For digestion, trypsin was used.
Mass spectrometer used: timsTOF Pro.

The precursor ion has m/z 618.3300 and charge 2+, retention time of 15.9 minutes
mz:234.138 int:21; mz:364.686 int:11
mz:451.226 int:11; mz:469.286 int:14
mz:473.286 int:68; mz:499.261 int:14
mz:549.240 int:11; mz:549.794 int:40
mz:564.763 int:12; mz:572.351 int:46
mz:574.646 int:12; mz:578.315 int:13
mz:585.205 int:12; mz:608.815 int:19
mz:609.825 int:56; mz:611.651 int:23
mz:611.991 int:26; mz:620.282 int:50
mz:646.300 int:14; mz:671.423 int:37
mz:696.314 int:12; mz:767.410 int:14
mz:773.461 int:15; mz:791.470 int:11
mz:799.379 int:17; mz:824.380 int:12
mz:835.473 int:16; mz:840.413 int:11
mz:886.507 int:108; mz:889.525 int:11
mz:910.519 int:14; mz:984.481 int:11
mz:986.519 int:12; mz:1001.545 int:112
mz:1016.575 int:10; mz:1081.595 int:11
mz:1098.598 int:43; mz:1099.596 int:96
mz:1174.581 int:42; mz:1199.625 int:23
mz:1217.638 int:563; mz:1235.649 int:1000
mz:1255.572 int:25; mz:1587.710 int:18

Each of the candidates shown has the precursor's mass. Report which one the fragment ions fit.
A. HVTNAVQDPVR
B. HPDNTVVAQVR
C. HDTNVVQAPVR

B

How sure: very high, 99%
Peaks accounted for: y4 = 473.286, y5 = 572.351, y6 = 671.423, y8 = 886.507, y9 = 1001.545, y10 = 1098.598, y10²⁺ = 549.794, b6-H2O = 646.300, prec-NH3²⁺ = 609.825, prec = 1235.649